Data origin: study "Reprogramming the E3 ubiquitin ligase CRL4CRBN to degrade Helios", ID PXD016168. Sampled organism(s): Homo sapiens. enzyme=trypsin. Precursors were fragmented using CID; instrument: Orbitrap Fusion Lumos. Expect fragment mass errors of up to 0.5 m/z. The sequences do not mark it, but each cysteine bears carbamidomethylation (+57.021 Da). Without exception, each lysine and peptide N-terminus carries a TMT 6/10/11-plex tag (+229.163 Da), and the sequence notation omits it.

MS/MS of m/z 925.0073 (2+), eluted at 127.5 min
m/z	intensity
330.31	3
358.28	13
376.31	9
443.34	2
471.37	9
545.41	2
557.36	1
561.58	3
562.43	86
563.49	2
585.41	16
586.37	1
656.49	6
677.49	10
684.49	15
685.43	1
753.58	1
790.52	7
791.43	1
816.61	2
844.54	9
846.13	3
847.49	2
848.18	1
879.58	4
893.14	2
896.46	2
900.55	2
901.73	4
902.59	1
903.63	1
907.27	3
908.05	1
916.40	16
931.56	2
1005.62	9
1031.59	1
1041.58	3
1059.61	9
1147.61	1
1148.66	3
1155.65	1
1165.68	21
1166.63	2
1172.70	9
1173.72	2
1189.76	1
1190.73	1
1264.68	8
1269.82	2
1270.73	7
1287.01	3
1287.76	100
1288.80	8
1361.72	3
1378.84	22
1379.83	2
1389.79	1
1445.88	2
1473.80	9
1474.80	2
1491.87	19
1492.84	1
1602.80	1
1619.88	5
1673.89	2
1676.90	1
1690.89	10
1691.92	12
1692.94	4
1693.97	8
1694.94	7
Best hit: QINVCSQLDWK (confident, 99%)
PTMs: only the fixed ones; Chemical formula: C76[13C]8H135N19[15N]2O23S; Monoisotopic mass: 1847.9969 Da; Explained intensity: 82%; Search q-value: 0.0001; From protein: Nuclear pore complex protein Nup98-Nup96 (NUP98, P52948); Residues: 1415-1425; Taxon: Homo sapiens; Observed mass: 1848.000 Da
Ions assigned:
376.31  y1
562.43  y2
677.49  y3
790.52  y4
1005.62  y6
1165.68  y7
1264.68  y8
1378.84  y9
1491.87  y10
358.28  b1
471.37  b2
585.41  b3
684.49  b4
844.54  b5
931.56  b6
1059.61  b7
1172.70  b8
1287.76  b9
1473.80  b10
900.55  y5-H2O
1148.66  y7-NH3
1361.72  y9-NH3
1041.58  b7-H2O
1270.73  b9-NH3
330.31  a1
443.34  a2
656.49  a4
816.61  a5
916.40  precursor-H2O++
563.49  y2 isotope
586.37  b3 isotope
685.43  b4 isotope
791.43  y4 isotope
1166.63  y7 isotope
1173.72  b8 isotope
1288.80  b9 isotope
1379.83  y9 isotope
1492.84  y10 isotope